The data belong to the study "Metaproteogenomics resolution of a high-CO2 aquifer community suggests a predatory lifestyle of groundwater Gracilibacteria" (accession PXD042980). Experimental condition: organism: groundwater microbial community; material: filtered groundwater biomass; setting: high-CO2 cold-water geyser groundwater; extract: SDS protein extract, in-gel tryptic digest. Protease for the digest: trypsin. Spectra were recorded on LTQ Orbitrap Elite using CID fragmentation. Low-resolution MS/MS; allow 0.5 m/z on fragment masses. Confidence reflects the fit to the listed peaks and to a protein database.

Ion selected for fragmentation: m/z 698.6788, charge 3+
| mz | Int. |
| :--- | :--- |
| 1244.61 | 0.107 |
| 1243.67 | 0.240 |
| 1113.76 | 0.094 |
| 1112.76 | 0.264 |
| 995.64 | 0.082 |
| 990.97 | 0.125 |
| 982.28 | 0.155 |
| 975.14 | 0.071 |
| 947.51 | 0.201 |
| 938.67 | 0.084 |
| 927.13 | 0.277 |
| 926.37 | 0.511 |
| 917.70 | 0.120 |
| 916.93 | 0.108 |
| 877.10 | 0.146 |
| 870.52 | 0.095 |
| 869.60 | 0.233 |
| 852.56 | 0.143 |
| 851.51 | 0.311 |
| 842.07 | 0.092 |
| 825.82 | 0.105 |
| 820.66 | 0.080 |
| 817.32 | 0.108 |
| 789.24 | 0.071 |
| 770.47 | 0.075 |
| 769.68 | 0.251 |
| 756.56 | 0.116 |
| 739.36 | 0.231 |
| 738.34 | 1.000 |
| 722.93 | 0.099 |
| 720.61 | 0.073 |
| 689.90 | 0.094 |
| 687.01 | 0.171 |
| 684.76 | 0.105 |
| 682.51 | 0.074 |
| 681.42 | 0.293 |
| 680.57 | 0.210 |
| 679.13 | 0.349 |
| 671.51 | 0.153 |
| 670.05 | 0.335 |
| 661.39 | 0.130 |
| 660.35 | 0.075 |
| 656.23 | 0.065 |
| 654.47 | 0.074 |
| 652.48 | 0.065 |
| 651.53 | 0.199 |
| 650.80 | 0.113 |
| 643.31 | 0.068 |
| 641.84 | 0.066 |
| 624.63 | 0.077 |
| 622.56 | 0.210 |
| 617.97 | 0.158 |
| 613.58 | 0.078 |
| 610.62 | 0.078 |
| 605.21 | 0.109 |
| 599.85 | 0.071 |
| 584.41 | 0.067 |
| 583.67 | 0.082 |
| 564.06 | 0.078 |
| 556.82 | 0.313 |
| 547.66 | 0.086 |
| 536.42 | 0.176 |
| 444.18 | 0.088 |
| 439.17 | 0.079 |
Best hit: TVGWIAQLNEMISDPEYK
Match confidence: secure, 99%
Mods: none
Molecular formula: C94H144N22O30S
Calculated mass: 2093.0139 Da
Precursor mass error: +0.3 ppm
Share of listed intensity explained: 46%
Cleavages seen: 11 of 17
Precursor neutral mass: 2093.015 Da
Residues the ladder does not order: T1-V2, G3-W4, A6-Q7, N9-E10, E16-K18
Fragment assignments: y3 at 439.17, b4 at 444.18, y4 at 536.42, b11^2 at 622.56, y5 at 651.53, y5 isotope at 652.48, y11^2 at 670.05, b12^2 at 679.13, y6 at 738.34, y6 isotope at 739.36, b7 at 756.56, y13^2 at 769.68, y7 at 851.51, b8 at 869.60, b8 isotope at 870.52, y16^2 at 947.51, b10 at 1112.76, b10 isotope at 1113.76, b11 at 1243.67, b11 isotope at 1244.61